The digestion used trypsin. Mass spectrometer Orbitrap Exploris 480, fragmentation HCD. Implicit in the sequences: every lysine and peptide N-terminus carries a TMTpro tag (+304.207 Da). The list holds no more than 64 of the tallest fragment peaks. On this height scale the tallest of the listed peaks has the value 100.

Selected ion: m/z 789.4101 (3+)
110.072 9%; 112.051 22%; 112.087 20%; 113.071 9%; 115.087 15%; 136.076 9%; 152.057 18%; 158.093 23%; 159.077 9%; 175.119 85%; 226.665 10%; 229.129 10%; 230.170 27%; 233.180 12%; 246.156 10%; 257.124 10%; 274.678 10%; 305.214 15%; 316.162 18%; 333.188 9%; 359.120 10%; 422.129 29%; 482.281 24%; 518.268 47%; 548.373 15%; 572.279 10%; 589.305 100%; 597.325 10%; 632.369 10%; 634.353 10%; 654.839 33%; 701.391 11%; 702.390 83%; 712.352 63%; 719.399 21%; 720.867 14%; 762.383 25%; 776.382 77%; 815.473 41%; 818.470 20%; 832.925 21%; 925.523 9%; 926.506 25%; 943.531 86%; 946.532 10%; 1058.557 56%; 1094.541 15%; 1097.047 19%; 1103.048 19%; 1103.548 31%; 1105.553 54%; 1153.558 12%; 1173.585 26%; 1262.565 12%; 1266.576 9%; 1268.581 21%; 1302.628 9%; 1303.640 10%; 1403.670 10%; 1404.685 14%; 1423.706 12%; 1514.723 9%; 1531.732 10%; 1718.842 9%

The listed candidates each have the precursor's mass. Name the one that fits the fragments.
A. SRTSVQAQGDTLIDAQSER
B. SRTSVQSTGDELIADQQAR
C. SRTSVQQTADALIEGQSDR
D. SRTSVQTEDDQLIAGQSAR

The answer is D, SRTSVQTEDDQLIAGQSAR.

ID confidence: 99%
What each peak is:
  589.305 y6
  943.531 y9
  175.119 y1
  702.390 y7
  776.382 b11++
  712.352 b10++
  1058.557 y10
  518.268 y5
  815.473 y8
  654.839 b9++
  1173.585 y11
  926.506 y9-NH3
  482.281 b6++
  158.093 y1-NH3
  719.399 b4-NH3
  832.925 b12++
  112.087 imm. R-NH3
  818.470 b5-NH3
  316.162 y3-NH3
  305.214 whole tag
  1423.706 b10
  1531.732 y14
  946.532 b6-NH3
  572.279 y6-NH3
  246.156 y2
  1403.670 y13
  229.129 y2-NH3
  1303.640 y12 isotope
  257.124 int AGQ
  597.325 b8++
  359.120 int DDQ
  274.678 b2++
  632.369 b3-NH3
  1302.628 y12
  925.523 y9-H2O
  159.077 int SA
  333.188 y3